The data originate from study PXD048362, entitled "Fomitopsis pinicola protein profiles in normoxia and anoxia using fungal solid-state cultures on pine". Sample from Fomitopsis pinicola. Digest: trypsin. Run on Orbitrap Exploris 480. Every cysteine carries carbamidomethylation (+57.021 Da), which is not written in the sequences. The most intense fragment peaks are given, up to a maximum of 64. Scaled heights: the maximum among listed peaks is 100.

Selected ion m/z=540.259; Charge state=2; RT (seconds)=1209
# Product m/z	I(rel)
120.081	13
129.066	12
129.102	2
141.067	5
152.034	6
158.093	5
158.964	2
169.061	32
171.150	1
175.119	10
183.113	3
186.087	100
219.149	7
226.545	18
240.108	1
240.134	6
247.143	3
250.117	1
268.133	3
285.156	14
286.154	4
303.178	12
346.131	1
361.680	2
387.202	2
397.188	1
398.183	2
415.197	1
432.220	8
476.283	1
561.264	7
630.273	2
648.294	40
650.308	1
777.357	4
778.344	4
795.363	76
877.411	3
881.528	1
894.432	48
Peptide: GQVFSEEQR
ID confidence: 0.99
Modified residues: none
Elemental formula: C45H70N14O17
Theoretical neutral mass: 1078.5043 Da
Share of listed intensity explained: 84%
Bonds covered: 7 of 8
Residues the ladder does not order: G1-Q2
Explained peaks:
* 186.087 = b_2
* 795.363 = y_6
* 894.432 = y_7
* 648.294 = b_6
* 169.061 = b_2-17
* 285.156 = b_3
* 120.081 = imm(F)
* 303.178 = y_2
* 175.119 = y_1
* 432.220 = b_4
* 219.149 = internal VF-28
* 561.264 = y_4
* 158.093 = a_2
* 286.154 = y_2-17
* 777.357 = y_6-18
* 247.143 = internal VF
* 877.411 = y_7-17
* 398.183 = y_6^2+
* 415.197 = b_4-17